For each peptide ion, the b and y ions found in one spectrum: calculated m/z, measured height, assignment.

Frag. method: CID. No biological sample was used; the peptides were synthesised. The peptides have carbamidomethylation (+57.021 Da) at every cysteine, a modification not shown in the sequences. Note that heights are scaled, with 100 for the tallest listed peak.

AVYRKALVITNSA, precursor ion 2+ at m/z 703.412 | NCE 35
291.130	6	y3
392.178	14	y4
401.750	3	b7^2+
451.285	5	b8^2+
458.777	3	y9^2+
490.277	8	b4
505.262	21	y5
507.827	8	b9^2+
536.827	6	y10^2+
558.350	9	b10^2+
604.330	9	y6
615.372	23	b11^2+
618.372	20	b5
658.888	22	b12^2+
667.893	12	y12^2+
689.409	13	b6
717.414	3	y7
788.451	3	y8
802.493	33	b7
901.562	97	b8
916.546	4	y9
1014.646	100	b9
1072.647	2	y10
1115.693	12	b10
1229.736	2	b11
1235.711	2	y11

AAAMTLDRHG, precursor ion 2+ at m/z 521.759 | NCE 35
213.098	6	y2
214.119	24	b3
299.159	4	y5^2+
345.159	5	b4
349.683	8	y6^2+
369.199	39	y3
415.713	37	b8^2+
446.207	9	b5
450.721	100	y8^2+
484.226	72	y4
486.240	29	y9^2+
559.291	5	b6
597.310	41	y5
674.318	14	b7
698.358	87	y6
829.398	20	y7
830.419	29	b8
900.436	12	y8

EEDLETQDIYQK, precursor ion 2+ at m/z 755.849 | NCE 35
259.092	2	b2
275.171	6	y2
374.119	4	b3
438.235	48	y3
487.203	5	b4
551.319	13	y4
569.293	4	y9^2+
616.246	13	b5
626.806	3	y10^2+
666.346	35	y5
717.294	6	b6
794.404	26	y6
845.352	6	b7
895.452	100	y7
960.379	5	b8
1024.495	51	y8
1073.463	18	b9
1137.579	7	y9
1236.527	5	b10
1252.606	12	y10
1364.585	7	b11

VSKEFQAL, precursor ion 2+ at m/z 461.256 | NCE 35
132.102	6	y1
187.108	18	b2
203.139	56	y2
315.203	8	b3
331.198	12	y3
360.190	5	b6^2+
368.205	1	y6^2+
395.708	100	b7^2+
411.721	2	y7^2+
444.245	11	b4
478.266	5	y4
591.314	19	b5
607.309	9	y5
719.372	83	b6
735.404	53	y6
790.409	69	b7
822.436	34	y7

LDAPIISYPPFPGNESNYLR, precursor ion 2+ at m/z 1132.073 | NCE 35
510.292	2	b5
623.376	3	b6
695.841	4	y12^2+
710.408	2	b7
781.384	1	y6
873.472	23	b8
952.448	1	y8
970.524	2	b9
982.499	10	y17^2+
1018.018	3	y18^2+
1049.501	19	y9
1196.569	3	y10
1214.646	10	b11
1293.622	4	y11
1390.675	100	y12
1553.738	10	y13
1640.770	13	y14
1753.854	4	y15

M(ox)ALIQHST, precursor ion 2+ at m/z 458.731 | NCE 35
207.098	4	y2
219.080	56	b2
332.164	69	b3
344.156	27	y3
349.695	1	y6^2+
355.686	5	b6^2+
385.214	9	y7^2+
399.202	33	b7^2+
445.248	40	b4
472.215	27	y4
573.307	5	b5
585.299	100	y5
698.383	58	y6
710.365	9	b6
769.420	12	y7

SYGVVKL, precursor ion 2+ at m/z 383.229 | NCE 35
132.102	5	y1
251.103	43	b2
260.197	5	y2
308.124	6	b3
317.682	5	b6^2+
339.713	2	y6^2+
359.265	21	y3
407.193	10	b4
458.334	4	y4
506.261	8	b5
515.355	100	y5
634.356	10	b6

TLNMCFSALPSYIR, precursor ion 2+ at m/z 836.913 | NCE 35
288.203	2	y2
329.182	2	b3
451.266	2	y3
460.222	1	b4
538.298	3	y4
607.305	1	y10^2+
620.253	3	b5
635.351	100	y5
672.826	1	y11^2+
729.847	5	y12^2+
748.435	26	y6
767.321	5	b6
819.472	17	y7
854.354	1	b7
906.504	16	y8
925.391	8	b8
1038.475	27	b9
1053.573	12	y9
1135.527	2	b10
1213.603	10	y10
1222.559	1	b11
1344.644	4	y11
1385.623	2	b12
1458.687	1	y12
1498.707	3	b13

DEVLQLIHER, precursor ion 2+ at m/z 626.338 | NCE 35
245.077	38	b2
304.162	26	y2
344.145	36	b3
398.227	9	y6^2+
441.220	64	y3
454.769	23	y7^2+
457.229	15	b4
504.303	100	y8^2+
539.282	13	b9^2+
554.305	62	y4
568.825	100	y9^2+
585.288	26	b5
667.389	62	y5
698.372	26	b6
795.447	74	y6
811.456	13	b7
908.531	42	y7
948.515	15	b8
1007.600	11	y8
1077.557	13	b9

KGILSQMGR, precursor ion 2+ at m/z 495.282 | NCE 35
175.119	2	y1
186.124	3	b2
232.140	3	y2
299.208	11	b3
346.181	2	y6^2+
363.181	7	y3
402.723	1	y7^2+
412.292	20	b4
578.271	71	y5
627.382	2	b6
691.356	59	y6
758.423	3	b7
804.440	20	y7
815.444	3	b8
861.461	100	y8